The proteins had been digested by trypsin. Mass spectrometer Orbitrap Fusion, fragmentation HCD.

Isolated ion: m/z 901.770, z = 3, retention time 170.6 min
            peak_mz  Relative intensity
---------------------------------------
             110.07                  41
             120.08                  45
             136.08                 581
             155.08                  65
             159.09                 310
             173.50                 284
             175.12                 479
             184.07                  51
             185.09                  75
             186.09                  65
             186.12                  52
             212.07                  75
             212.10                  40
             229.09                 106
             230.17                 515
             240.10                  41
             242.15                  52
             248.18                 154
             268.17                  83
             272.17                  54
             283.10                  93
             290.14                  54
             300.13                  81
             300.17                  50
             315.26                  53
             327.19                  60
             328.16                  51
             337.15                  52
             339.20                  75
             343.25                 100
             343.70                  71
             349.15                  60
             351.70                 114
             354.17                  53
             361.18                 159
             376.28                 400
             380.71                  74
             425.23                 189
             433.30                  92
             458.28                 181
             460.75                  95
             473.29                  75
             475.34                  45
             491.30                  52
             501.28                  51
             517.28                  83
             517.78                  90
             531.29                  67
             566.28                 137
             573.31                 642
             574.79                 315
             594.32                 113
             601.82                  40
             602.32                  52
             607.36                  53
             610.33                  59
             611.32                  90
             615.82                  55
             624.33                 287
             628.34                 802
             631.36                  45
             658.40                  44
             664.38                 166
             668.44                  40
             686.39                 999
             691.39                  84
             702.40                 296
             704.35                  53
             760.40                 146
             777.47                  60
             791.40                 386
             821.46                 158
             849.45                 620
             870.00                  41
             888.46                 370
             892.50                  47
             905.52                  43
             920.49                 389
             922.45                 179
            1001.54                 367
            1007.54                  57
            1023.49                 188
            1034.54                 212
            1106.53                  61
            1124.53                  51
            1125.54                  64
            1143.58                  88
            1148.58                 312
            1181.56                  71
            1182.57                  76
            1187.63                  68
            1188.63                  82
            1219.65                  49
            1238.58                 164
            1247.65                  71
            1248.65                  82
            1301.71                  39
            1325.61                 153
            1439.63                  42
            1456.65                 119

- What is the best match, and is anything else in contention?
  (tmt)-K(succ)DLYANNVMSGGTTMYPGIADR
Confidence: probable

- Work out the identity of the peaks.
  {"136.08": "immonium Y", "155.08": "int(PG)", "175.12": "y1", "186.09": "int(AN)", "229.09": "int(NN)", "230.17": "tag ion", "242.15": "int(GIA)", "268.17": "int(PGI)", "290.14": "y2", "300.13": "int(ANN)", "328.16": "int(NNV)", "339.20": "int(PGIA)", "343.70": "b3++", "349.15": "int(YAN)", "361.18": "y3", "425.23": "b4++", "458.28": "b1", "460.75": "b5++", "531.29": "y5", "566.28": "b7-NH3++", "573.31": "b2", "574.79": "b7++", "610.33": "y6-H2O", "611.32": "y6-NH3", "615.82": "b8-NH3++", "624.33": "b8++", "628.34": "y6", "658.40": "a3", "686.39": "b3", "791.40": "y7", "821.46": "a4", "849.45": "b4", "892.50": "a5", "920.49": "b5", "922.45": "y8", "1023.49": "y9", "1034.54": "b6", "1106.53": "y10-H2O", "1124.53": "y10", "1125.54": "y10 isotope", "1148.58": "b7", "1181.56": "y11", "1182.57": "y11 isotope", "1219.65": "a8", "1238.58": "y12", "1247.65": "b8", "1248.65": "b8 isotope", "1325.61": "y13", "1439.63": "y14-NH3", "1456.65": "y14"}